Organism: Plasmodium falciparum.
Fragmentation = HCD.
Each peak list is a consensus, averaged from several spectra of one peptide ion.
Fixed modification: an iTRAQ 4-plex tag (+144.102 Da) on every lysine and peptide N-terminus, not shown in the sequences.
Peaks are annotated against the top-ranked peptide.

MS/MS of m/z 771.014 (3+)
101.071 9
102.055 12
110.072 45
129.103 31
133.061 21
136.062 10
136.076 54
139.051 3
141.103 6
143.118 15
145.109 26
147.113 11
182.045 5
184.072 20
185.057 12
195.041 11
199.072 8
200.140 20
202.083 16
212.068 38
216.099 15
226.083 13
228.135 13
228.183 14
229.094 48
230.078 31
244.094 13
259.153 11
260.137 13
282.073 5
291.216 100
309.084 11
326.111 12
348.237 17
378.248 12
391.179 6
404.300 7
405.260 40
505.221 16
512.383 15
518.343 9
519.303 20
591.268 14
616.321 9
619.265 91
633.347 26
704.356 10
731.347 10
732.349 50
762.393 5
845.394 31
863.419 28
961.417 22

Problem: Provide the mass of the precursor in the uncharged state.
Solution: Multiplying (m/z − 1.00728) by 3 gives a neutral mass of 2310.020 Da.

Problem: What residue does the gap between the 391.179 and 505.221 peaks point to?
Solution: Here the gap is 114.042, a match for asparagine (N) with its residue mass of 114.043.

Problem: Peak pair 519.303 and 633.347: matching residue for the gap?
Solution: Gap 114.044: asparagine (N), residue mass 114.043.

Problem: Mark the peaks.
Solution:
- 291.216: y1 +K
- 405.260: y2 +N
- 519.303: y3 +N
- 633.347: y4 +N
- 260.137: b1 +D
- 391.179: b2 +M
- 505.221: b3 +N
- 619.265: b4 +N
- 732.349: b5 +I
- 961.417: b7 +ND
- 616.321: y4-NH3
- 731.347: y5-NH3
- 845.394: y6-NH3
- 591.268: a4
- 704.356: a5
- 145.109: whole tag

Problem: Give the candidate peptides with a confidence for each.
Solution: DMNNINDM[Oxidation]NNINDNNNK
Posterior probability: 0.99

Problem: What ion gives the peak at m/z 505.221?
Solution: Assignment for m/z 505.221: b3, i.e. the first 3 residues (DMN), charge 1+.

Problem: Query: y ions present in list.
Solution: y1, y2, y3 and y4.

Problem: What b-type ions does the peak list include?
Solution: b1, b2, b3, b4, b5 and b7.